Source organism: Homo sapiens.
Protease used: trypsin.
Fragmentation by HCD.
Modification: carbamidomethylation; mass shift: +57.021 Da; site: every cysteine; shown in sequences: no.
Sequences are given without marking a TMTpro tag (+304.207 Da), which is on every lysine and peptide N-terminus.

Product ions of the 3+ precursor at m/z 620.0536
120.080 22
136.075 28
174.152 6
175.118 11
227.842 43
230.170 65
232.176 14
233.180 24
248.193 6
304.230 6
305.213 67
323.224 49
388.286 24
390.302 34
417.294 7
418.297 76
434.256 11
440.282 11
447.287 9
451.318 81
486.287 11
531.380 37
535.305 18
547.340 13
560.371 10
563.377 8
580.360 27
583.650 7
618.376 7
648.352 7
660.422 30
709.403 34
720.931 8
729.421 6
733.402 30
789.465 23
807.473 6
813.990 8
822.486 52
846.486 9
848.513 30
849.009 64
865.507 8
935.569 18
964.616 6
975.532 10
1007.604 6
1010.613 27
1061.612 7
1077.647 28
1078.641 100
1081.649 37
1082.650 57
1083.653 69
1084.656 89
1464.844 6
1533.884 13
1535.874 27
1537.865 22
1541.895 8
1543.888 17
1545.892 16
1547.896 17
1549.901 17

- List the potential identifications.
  {"LEADLEKK": "99%"}

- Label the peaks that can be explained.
  * 305.213 = tag ion
* 390.302 = a1
* 418.297 = b1
* 451.318 = y1
* 547.340 = b2
* 563.377 = y4++
* 618.376 = b3
* 720.931 = y7++
* 733.402 = b4
* 846.486 = b5
* 975.532 = b6

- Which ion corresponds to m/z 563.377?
  m/z 563.377 = y4++; the last 4 residues (LEKK), charge 2+.

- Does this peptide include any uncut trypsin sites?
  Missed cleavage count: 1; located after K7.

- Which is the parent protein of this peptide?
  Glutamine--tRNA ligase (QARS1, P47897), residues 181 to 188.

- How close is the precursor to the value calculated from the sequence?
  Calculated m/z: 620.0537; error: -0.2 ppm.